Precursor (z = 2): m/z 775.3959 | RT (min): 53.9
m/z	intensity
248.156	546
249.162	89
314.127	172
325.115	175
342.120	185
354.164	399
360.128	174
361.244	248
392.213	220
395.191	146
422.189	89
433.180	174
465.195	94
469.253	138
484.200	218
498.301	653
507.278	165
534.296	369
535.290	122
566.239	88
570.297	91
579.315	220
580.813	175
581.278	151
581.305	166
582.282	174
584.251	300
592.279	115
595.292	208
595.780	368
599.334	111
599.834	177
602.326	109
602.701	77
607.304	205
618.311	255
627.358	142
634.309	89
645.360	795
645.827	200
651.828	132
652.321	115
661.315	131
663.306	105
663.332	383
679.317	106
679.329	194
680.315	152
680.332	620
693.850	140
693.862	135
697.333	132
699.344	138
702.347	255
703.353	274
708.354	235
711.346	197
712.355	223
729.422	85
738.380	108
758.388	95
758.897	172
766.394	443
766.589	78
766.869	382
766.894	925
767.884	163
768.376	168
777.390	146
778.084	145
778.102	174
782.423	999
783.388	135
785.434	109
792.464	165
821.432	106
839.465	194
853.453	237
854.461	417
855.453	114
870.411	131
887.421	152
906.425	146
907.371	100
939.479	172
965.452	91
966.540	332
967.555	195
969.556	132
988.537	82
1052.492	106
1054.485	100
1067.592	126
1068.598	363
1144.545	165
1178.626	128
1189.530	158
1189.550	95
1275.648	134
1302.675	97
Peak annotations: 248.156 (y2); 361.244 (y3); 498.301 (y4); 645.360 (y5); 782.423 (y6); 853.453 (y7); 966.540 (y8); 1067.592 (y9); 534.296 (y9 2+); 663.332 (y11 2+); 354.164 (b3); 584.251 (b5); 697.333 (b6); 768.376 (b7); 1052.492 (b9); 1189.550 (b10); 595.292 (b10 2+); 651.828 (b11 2+); 702.347 (b12 2+); 627.358 (y5-H2O); 1178.626 (y10-H2O); 465.195 (b4-H2O); 566.239 (b5-H2O); 679.329 (b6-H2O); 680.315 (b6-NH3); 887.421 (b8-H2O); 693.850 (b12-NH3 2+); 766.394 (parent-H2O 2+); 766.894 (parent-NH3 2+); 422.189 (int(HFH)); 469.253 (int(LAHF))
Candidate: (-17.03)-QIEETLAHFHLTK
Confidence: firm
Other contenders: none found
Formula: C71H108N18O21
Precursor error: -10.6 ppm
Matched intensity: 44%
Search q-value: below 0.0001
Neutral mass: 1548.777 Da
Stretches of unproven order: Q1-I2

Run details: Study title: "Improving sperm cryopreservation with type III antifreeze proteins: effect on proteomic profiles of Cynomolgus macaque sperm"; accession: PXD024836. Recorded for this sample: organism: Macaca fascicularis; material: sperm. Proteins were digested with trypsin. The mass spectrometer used for acquisition was timsTOF Pro.